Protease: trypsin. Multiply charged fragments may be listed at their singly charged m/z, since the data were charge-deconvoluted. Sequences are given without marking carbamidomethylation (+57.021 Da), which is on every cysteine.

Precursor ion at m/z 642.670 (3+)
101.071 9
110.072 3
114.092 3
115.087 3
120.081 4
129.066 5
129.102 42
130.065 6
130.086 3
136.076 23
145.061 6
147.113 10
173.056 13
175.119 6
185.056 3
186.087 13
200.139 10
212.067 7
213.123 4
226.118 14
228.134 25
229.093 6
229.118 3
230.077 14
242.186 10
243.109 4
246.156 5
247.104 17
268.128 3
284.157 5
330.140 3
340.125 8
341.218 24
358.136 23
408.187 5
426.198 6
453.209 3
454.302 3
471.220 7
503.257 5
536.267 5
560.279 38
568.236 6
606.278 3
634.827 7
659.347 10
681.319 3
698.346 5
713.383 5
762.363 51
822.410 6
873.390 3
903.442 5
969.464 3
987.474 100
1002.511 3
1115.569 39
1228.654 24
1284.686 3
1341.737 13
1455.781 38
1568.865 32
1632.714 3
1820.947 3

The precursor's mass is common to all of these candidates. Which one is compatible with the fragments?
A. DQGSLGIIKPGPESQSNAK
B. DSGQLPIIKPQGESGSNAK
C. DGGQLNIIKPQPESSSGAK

Answer: C, DGGQLNIIKPQPESSSGAK. Matched b and y ions: 2 for A, 2 for B and 14 for C.

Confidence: 99%
Annotated peaks:
y10 987.474
y8 762.363
y1-H2O 129.102
y11 1115.569
y14 1455.781
y15 1568.865
int. LN 228.134
int. LNI 341.218
y12 1228.654
b4 358.136
int. PQ 226.118
b3 230.077
b2 173.056
int. GQ 186.087
y13 1341.737
int. IK 242.186
y2-H2O 200.139
y1 147.113
immonium Q 101.071
b4-H2O 340.125
b3-H2O 212.067
b5 471.220
b6-NH3 568.236
a2 145.061
b7 698.346
int. GA 129.066
y6 536.267
int. GGQ 243.109
y1-NH3 130.086
y9-NH3 873.390
b7-NH3 681.319
a4 330.140
y10-H2O 969.464
int. LNII 454.302
b5-H2O 453.209